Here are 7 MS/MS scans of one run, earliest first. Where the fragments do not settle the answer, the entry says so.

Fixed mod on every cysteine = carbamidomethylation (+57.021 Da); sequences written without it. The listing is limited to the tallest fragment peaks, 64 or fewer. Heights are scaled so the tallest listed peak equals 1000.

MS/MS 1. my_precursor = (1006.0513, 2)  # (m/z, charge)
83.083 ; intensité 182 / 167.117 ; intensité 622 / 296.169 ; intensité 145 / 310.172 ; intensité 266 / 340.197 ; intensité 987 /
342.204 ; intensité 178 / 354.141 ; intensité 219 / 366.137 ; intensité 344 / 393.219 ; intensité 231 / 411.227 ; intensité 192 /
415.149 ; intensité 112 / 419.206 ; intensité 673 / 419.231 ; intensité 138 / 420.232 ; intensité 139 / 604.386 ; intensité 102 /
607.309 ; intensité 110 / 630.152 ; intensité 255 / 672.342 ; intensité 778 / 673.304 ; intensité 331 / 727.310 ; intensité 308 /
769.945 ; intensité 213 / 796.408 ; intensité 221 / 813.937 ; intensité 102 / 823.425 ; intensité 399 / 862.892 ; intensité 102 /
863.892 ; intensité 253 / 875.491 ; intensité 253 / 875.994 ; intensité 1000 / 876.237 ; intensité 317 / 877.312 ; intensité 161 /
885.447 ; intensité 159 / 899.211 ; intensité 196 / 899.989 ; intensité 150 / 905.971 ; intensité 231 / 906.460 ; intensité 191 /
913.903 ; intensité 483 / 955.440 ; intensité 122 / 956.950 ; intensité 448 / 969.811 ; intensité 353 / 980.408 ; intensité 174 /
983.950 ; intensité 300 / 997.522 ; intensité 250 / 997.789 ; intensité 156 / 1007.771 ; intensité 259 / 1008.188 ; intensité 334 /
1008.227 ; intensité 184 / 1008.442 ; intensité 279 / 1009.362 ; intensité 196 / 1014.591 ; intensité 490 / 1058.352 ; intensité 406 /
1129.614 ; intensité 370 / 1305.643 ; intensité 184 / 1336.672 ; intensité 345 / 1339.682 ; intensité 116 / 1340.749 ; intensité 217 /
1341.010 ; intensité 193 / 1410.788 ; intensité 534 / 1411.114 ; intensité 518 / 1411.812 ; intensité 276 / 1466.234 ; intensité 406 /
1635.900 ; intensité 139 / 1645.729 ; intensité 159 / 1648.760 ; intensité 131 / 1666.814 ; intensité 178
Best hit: FNPNKAPIDSNPITLTIR, probability 90%
Elemental formula: C90H147N25O27
Stretches of unproven order: F1-N2, P3-N4, P7-I8, S10-R18
Peak assignments: 672.34 [b6]; 769.95 [y14++]; 875.49 [y16++]; 1014.59 [y9]; 1129.61 [y10]; 1410.79 [y13]; 1635.90 [y15-NH3]

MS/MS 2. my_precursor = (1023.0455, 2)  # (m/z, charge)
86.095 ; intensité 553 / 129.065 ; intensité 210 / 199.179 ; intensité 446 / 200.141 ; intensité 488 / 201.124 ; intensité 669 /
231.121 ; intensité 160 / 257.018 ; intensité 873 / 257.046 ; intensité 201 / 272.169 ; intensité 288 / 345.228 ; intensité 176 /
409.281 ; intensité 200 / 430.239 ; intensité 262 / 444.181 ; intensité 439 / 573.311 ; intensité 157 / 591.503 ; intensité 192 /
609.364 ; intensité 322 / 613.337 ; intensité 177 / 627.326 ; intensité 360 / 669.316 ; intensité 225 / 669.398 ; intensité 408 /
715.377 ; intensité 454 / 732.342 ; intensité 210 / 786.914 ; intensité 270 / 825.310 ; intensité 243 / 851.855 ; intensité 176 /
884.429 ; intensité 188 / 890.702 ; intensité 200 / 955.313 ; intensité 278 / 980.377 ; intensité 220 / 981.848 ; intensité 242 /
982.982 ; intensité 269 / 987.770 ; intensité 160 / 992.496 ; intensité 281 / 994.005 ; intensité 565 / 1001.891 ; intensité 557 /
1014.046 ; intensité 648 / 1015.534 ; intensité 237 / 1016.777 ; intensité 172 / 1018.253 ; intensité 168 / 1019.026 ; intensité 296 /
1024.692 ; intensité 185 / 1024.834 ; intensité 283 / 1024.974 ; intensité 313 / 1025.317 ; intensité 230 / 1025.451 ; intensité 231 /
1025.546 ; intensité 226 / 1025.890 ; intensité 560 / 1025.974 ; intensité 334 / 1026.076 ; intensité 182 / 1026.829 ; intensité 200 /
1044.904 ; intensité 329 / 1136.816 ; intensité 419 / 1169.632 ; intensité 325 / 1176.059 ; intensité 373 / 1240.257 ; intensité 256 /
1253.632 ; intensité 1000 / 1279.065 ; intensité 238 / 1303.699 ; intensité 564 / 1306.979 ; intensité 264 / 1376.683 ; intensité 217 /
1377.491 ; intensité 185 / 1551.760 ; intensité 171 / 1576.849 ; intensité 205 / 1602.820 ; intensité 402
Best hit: AGLAGSREPQFVYPNIIGR, probability 90%
Elemental formula: C92H145N27O26
From protein: Actin related protein T3 (ACTRT3, A0A3Q2HJJ5)
Position in protein: 19-37
Protein's organism: Equus caballus
Stretches of unproven order: A1-G2, L3-R7, P9-Y13, P14-R19
Peak assignments: 86.10 [Imm-L/I]; 129.07 [b2]; 613.34 [b7]; 669.40 [y6]; 1014.05 [parent-H2O++]; 1303.70 [y11]; 1376.68 [b13]

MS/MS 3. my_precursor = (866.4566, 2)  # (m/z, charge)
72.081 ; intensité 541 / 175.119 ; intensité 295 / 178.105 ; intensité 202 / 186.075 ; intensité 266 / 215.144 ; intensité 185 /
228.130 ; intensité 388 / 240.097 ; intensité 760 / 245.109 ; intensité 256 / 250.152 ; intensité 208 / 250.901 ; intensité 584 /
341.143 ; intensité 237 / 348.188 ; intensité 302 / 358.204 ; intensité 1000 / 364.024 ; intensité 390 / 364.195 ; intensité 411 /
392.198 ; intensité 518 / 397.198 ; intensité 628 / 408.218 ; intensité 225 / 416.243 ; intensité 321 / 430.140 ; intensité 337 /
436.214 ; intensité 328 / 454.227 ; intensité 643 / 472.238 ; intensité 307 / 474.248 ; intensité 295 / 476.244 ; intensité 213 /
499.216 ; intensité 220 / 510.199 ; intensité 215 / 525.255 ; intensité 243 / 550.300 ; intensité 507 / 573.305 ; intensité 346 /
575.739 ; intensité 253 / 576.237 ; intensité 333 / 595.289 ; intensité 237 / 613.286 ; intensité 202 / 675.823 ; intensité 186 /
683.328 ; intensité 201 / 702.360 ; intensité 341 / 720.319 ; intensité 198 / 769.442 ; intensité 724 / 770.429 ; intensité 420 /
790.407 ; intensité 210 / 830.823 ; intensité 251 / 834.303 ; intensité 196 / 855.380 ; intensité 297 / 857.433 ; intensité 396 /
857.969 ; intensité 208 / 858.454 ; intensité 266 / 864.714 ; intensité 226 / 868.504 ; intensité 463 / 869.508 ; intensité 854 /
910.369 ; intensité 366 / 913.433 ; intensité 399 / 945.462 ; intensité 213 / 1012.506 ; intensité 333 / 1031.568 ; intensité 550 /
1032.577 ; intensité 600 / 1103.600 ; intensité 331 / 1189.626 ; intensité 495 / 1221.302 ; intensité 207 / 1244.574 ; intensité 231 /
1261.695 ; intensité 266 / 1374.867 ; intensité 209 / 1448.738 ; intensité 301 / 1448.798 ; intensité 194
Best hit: EQTLASAYVPVVMAPR, probability 90%
Elemental formula: C77H126N20O23S
From protein: Uncharacterized protein (F6W658)
Position in protein: 321-336
Protein's organism: Equus caballus
Stretches of unproven order: E1-L4, S6-A7, P10-V12, M13-P15
Peak assignments: 72.08 [Imm-V]; 175.12 [y1]; 240.10 [b2-H2O]; 341.14 [b3-H2O]; 454.23 [b4-H2O]; 472.24 [b4]; 474.25 [y4]; 613.29 [b6-NH3]; 683.33 [b7-H2O]; 769.44 [y7]; 868.50 [y8]; 945.46 [b9-H2O]; 1031.57 [y9]; 1032.58 [y9 iso1]; 1189.63 [y11]

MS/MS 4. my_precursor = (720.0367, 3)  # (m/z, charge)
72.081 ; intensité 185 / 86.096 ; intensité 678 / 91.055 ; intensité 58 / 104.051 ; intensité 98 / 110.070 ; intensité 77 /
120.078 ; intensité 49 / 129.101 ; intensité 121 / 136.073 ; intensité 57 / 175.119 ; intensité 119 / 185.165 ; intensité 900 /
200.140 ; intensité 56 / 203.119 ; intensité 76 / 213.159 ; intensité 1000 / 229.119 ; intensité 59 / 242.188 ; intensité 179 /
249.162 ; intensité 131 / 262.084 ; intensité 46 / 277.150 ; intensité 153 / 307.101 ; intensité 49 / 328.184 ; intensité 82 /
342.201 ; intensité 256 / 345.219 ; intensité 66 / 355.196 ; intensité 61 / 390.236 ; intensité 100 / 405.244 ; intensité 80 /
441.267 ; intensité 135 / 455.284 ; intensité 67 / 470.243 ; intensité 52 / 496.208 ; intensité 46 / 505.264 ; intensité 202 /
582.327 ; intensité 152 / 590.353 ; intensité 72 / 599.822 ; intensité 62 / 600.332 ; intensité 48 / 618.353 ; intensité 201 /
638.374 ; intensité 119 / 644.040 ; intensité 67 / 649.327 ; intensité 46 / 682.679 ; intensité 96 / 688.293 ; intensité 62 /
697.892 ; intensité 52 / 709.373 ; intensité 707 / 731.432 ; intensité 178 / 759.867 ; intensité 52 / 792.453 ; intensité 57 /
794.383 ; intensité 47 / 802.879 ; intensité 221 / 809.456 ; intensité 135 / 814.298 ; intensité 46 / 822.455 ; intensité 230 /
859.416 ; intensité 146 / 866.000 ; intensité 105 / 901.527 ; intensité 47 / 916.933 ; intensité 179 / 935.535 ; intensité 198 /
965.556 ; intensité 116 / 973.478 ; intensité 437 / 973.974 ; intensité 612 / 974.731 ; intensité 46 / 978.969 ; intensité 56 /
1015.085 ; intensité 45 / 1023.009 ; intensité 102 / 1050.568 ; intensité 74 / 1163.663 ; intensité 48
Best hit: LVLDLSCEVSLLKSECHR, probability 90%
Elemental formula: C91H156N26O30S2
From protein: Zona pellucida binding protein (ZPBP, A0A3Q2GWC0)
Position in protein: 333-350
Protein's organism: Equus caballus
Stretches of unproven order: S6-K13, S14-H17
Peak assignments: 72.08 [Imm-V]; 86.10 [Imm-L/I]; 110.07 [Imm-H]; 175.12 [y1]; 185.17 [a2]; 213.16 [b2]; 229.12 [int(LD)]; 242.19 [int(LK)]; 328.18 [int(VLD)]; 342.20 [int(LDL)]; 441.27 [b4]; 688.29 [y5]; 802.88 [y13++]; 859.42 [y14++]; 916.93 [y15++]; 973.48 [y16++]; 973.97 [y16++ iso1]; 1023.01 [y17++]
Another precursor seems to contribute: YLLDLLPAAASHR [z=2] - 390.24 [b3]; 470.24 [y4]; 505.26 [b4]; 709.37 [y7]; 731.43 [b6]; 822.46 [y8]; 935.54 [y9]; 1050.57 [y10]

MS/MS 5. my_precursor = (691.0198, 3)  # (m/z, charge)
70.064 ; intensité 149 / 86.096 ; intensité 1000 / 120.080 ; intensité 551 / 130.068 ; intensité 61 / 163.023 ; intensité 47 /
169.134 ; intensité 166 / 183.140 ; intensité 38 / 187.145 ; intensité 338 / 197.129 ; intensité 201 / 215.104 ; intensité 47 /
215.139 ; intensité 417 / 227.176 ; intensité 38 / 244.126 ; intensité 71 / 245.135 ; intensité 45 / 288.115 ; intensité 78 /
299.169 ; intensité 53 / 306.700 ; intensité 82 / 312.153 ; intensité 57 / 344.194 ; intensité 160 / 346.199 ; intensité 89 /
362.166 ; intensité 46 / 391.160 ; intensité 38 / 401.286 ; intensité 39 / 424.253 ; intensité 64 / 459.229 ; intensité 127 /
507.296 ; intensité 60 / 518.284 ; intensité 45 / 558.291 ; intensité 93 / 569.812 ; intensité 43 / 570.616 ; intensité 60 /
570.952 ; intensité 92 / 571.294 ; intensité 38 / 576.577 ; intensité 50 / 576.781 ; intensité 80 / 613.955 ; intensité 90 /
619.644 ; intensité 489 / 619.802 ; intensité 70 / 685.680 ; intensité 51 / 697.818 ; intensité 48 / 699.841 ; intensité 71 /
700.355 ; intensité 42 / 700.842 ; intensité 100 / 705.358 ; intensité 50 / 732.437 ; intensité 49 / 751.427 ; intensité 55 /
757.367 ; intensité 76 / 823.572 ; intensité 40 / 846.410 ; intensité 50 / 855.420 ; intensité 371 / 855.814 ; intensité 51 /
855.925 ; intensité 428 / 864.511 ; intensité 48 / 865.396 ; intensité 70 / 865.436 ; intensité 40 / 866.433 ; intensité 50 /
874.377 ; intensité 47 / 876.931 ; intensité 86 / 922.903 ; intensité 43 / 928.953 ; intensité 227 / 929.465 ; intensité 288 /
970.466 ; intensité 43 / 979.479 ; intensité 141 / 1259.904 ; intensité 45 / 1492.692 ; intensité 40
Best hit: ITFPVDFVTADKFEENAK, probability 90%
Elemental formula: C96H143N21O30
From protein: Phosphoglycerate kinase 2 (PGK2, Q8MIF7)
Position in protein: 280-297
Protein's organism: Equus caballus
Stretches of unproven order: P4-V5, F7-V8, T9-D11, K12-K18
Peak assignments: 70.06 [Imm-P]; 86.10 [Imm-L/I]; 120.08 [Imm-F]; 187.15 [a2]; 197.13 [b2-H2O]; 215.10 [int(VD)]; 215.14 [b2]; 312.15 [int(PVD)]; 344.19 [b3-H2O]; 558.29 [int(PVDFV)]; 570.62 [y15+++]; 570.95 [y15+++ iso1]; 576.78 [y10++]; 619.64 [y16+++]; 699.84 [y12++]; 757.37 [y13++]; 846.41 [y15-H2O++]; 855.42 [y15++]; 855.93 [y15++ iso1]; 865.44 [y7]; 928.95 [y16++]; 970.47 [y17-H2O++]; 979.48 [y17++]

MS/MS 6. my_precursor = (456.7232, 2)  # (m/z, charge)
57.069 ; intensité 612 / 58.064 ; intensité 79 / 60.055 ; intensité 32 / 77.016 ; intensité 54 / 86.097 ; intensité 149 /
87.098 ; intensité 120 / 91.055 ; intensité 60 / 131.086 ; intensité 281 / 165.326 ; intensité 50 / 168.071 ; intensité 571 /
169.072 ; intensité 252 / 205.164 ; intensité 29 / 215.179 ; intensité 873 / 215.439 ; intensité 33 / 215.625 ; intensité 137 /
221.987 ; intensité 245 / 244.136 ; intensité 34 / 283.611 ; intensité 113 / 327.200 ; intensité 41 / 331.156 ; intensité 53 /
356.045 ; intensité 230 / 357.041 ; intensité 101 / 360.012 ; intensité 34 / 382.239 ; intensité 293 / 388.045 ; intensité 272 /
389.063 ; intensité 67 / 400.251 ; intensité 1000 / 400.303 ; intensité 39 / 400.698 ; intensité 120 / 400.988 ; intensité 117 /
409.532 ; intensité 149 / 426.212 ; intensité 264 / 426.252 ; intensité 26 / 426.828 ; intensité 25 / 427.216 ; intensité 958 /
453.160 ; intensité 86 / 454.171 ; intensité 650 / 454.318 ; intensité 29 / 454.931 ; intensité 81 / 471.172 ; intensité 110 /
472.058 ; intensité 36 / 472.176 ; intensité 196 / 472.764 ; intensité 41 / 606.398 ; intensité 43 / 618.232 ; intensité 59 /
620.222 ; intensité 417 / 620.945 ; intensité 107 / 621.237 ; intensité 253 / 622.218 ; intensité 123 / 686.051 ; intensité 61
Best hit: no reliable match

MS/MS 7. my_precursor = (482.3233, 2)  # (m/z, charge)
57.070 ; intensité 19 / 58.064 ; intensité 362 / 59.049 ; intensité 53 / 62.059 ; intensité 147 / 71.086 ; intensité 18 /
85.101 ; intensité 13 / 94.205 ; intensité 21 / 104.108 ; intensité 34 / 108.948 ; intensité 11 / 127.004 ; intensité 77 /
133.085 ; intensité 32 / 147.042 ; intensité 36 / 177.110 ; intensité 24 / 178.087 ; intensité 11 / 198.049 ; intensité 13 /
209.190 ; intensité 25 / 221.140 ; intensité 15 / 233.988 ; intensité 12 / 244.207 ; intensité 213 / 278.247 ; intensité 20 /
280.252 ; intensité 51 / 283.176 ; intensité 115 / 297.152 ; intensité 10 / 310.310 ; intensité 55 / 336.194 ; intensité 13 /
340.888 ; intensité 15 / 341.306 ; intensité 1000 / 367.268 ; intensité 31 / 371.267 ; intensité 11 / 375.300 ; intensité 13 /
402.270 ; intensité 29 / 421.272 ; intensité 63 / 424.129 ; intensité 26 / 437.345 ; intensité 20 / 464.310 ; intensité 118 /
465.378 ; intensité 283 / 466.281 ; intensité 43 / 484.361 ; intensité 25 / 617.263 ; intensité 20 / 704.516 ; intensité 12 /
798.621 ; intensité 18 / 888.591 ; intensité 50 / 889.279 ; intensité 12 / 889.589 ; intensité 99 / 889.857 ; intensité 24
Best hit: unidentified

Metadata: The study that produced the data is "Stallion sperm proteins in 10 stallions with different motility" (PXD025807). The sample under study is from Equus caballus. Sample conditions: material: spermatozoa; method: reversed-phase UHPLC, positive ESI, Q-TOF, auto MS/MS, label-free. The peptides result from digestion with trypsin. Precursors were fragmented using CID.